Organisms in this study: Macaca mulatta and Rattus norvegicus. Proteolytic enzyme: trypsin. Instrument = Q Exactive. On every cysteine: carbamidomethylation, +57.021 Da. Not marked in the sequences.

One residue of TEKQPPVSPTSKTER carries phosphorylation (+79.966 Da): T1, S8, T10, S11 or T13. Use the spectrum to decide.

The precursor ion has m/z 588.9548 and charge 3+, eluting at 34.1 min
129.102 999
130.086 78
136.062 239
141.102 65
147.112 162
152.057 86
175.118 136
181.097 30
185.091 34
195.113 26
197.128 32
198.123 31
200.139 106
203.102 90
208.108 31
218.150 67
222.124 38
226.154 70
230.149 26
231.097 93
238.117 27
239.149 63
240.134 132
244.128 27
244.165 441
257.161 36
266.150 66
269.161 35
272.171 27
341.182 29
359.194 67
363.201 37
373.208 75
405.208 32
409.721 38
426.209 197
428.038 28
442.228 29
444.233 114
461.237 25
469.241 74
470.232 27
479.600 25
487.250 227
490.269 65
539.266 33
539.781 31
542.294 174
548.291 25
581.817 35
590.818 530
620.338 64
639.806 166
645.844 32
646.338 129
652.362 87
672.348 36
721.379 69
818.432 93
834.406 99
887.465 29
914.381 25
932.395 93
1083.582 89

The site turns out to be S8: TEKQPPVS[+79.9663]PTSKTER. Checked against y7 2+ at 409.721, y6 at 721.379 and y7 at 818.432: S8 fits, no fit for T10. Supporting ion data: y5 at 620.338, y6 at 721.379 and y7 at 818.432. Fit: S8, not S11. For y5 at 620.338, y6 at 721.379 and y7 at 818.432, S8 gives a match and placement on T13 gives none.

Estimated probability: 0.99
Peak identities: y1 = 175.118; a2 = 203.102; b2 = 231.097; b4 2+ = 244.128; b6 2+ = 341.182; b3 = 359.194; y3 = 405.208; y7 2+ = 409.721; y8-H3PO4 2+ = 444.233; b4-H2O = 469.241; b4 = 487.250; y10-H3PO4 2+ = 542.294; y11-H3PO4 2+ = 590.818; y5 = 620.338; y11 2+ = 639.806; y6 = 721.379; y7 = 818.432; y10-H3PO4 = 1083.582